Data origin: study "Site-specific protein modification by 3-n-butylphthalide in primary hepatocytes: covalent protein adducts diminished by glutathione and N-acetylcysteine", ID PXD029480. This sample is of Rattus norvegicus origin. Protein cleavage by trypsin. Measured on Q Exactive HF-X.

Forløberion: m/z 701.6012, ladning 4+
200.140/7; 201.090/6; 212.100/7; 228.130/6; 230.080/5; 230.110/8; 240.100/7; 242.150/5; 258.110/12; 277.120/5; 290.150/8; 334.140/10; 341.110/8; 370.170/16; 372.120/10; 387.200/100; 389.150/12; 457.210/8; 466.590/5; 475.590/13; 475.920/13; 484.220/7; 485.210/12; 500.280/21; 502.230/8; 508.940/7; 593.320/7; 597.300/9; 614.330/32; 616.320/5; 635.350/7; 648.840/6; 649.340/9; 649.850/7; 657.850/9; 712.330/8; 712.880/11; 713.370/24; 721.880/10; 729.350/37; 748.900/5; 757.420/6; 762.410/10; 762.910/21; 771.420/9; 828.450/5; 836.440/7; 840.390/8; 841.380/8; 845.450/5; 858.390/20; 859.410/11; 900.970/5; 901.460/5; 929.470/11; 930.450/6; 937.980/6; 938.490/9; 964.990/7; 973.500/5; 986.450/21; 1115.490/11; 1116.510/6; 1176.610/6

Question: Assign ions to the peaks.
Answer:
290.150 y2 +DR
387.200 y3 +P
500.280 y4 +L
614.330 y5 +N
729.350 y6 +D
858.390 y7 +E
986.450 y9 +GA
1115.490 y10 +E
258.110 b2 +QE
389.150 b3 +M
502.230 b4 +L
657.850 b11²⁺
721.880 b12²⁺ +Q
771.420 b13²⁺ +V
937.980 b16²⁺ +FEG
973.500 b17²⁺ +A
649.340 b17³⁺
370.170 y3-NH3
712.330 y6-NH3
840.390 y7-H2O
841.380 y7-NH3
240.100 b2-H2O
372.120 b3-NH3
484.220 b4-H2O
485.210 b4-NH3
597.300 b5-H2O
648.840 b11-H2O²⁺
712.880 b12-H2O²⁺
713.370 b12-NH3²⁺
762.410 b13-H2O²⁺
762.910 b13-NH3²⁺
836.440 b14-NH3²⁺
900.970 b15-NH3²⁺
929.470 b16-NH3²⁺
964.990 b17-NH3²⁺
230.110 a2
242.150 int IQ
277.120 int FE
334.140 int FEG
938.490 b16²⁺ 13C

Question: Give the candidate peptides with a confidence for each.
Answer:
* QEMLLKPHSHIQVFEGAEDNLPDR, probability 0.99

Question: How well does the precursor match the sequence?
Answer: Referenced to the computed m/z of 701.6013, the error is -0.1 ppm.